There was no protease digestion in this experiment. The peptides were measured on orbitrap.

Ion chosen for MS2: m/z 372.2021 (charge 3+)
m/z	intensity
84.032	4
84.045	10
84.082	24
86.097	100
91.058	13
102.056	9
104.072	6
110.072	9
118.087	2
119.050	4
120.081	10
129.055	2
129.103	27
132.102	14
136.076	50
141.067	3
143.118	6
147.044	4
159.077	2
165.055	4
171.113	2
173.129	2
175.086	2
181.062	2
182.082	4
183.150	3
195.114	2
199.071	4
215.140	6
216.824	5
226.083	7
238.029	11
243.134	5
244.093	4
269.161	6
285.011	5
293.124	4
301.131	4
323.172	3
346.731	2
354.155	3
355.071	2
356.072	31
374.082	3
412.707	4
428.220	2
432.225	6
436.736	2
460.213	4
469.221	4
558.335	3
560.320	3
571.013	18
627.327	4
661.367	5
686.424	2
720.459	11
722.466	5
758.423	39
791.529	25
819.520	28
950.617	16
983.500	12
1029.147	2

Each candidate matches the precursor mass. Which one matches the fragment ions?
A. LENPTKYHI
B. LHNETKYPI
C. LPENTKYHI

Candidate A. Match counts for b and y ions: 9 for A, 2 for B and 6 for C.

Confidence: secure
Annotated peaks: Imm-L/I (86.097); Imm-Y (136.076); y6+ (758.423); Imm-K-NH3 (84.082); y1+ (132.102); b8+ (983.500); Imm-E-H2O (84.045); Imm-H (110.072); Imm-E (102.056); internal EN-H2O (226.083); y2+ (269.161); y3+ (432.225); a2+ (215.140); b2+ (243.134); y5+ (661.367); internal EN (244.093); internal PTKYH (627.327); internal YH (301.131); y4+ (560.320); y7++ (436.736); y7-NH3++ (428.220)